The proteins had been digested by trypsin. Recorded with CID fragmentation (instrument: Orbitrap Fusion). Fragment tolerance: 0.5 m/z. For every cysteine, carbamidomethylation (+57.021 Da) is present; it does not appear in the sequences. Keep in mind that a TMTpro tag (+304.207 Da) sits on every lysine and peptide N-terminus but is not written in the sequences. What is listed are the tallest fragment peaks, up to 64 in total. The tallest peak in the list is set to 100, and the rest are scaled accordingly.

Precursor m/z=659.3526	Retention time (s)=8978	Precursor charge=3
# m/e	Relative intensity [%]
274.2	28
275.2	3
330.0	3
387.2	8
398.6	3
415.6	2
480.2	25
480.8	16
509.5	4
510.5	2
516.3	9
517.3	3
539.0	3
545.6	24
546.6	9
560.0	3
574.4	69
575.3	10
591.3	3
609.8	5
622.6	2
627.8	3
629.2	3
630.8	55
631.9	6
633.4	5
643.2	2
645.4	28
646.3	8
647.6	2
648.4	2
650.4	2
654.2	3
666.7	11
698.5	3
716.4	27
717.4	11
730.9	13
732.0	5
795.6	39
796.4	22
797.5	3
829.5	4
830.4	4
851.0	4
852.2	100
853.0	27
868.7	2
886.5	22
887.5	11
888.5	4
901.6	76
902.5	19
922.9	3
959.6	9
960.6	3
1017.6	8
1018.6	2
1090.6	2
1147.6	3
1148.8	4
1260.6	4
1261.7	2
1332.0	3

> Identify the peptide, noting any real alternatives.
SLQYYMGLAEELVR, 99%

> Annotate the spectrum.
y2 at 274.2 | y3 at 387.2 | y9(2+) at 509.5 | y4 at 516.3 | y4 iso1 at 517.3 | b7(2+) at 574.4 | b8(2+) at 630.8 | b3 at 633.4 | y5 at 645.4 | y5 iso1 at 646.3 | b9(2+) at 666.7 | y6-18 at 698.5 | y6 at 716.4 | y6 iso1 at 717.4 | b10(2+) at 730.9 | b11(2+) at 795.6 | y7 at 829.5 | b12(2+) at 852.2 | y8 at 886.5 | y8 iso1 at 887.5 | b13(2+) at 901.6 | b5 at 959.6 | b5 iso1 at 960.6 | y9 at 1017.6 | y9 iso1 at 1018.6 | b6 at 1090.6 | b7 at 1147.6 | b8 at 1260.6 | b8 iso1 at 1261.7

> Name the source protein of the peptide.
Pyruvate carboxylase, mitochondrial (PC, P11498), residues 719 to 732.

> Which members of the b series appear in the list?
b3, b5, b6, b7, b8, b9, b10, b11, b12 and b13.

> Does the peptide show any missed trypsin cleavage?
There are none.